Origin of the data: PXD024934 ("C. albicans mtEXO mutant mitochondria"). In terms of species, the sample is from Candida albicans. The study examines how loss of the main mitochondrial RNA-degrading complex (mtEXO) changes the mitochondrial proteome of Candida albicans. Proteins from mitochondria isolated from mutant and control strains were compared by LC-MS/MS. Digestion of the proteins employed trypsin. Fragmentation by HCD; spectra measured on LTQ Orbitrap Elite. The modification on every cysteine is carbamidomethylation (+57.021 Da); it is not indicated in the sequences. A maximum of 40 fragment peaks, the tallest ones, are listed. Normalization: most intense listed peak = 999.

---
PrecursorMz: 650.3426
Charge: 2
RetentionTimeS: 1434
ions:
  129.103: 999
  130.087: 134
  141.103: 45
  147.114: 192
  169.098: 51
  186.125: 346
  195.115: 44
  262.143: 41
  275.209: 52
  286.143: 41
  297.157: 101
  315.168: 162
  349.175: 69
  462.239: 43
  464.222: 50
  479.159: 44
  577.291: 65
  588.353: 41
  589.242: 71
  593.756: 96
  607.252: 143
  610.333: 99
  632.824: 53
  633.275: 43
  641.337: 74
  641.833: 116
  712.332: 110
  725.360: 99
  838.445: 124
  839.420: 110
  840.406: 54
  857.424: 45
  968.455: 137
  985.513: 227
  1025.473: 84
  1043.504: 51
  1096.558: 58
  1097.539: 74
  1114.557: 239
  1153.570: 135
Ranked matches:
* GKEFIDQANKK plus a sodium ion in place of a proton (+21.982 Da), site not determined | high, 90%
From protein: Mitochondrial outer membrane protein OM14 C-terminal domain-containing protein (CAALFM_C101490WA, Q5A8Z9); Position in protein: 48-58; Protein's organism: Candida albicans; Observed mass: 1298.671 Da
Fragment assignments: 147.11 [y1]; 275.21 [y2]; 588.35 [y5]; 725.36 [y6]; 838.45 [y7]; 985.51 [y8]; 1114.56 [y9]; 186.13 [b2]; 315.17 [b3]; 462.24 [b4]; 712.33 [b6]; 1025.47 [b9]; 1153.57 [b10]; 577.29 [b10(2+)]; 129.10 [y1-H2O]; 130.09 [y1-NH3]; 1097.54 [y9-NH3]; 169.10 [b2-NH3]; 297.16 [b3-H2O]; 641.34 [parent-H2O(2+)]; 641.83 [parent-NH3(2+)]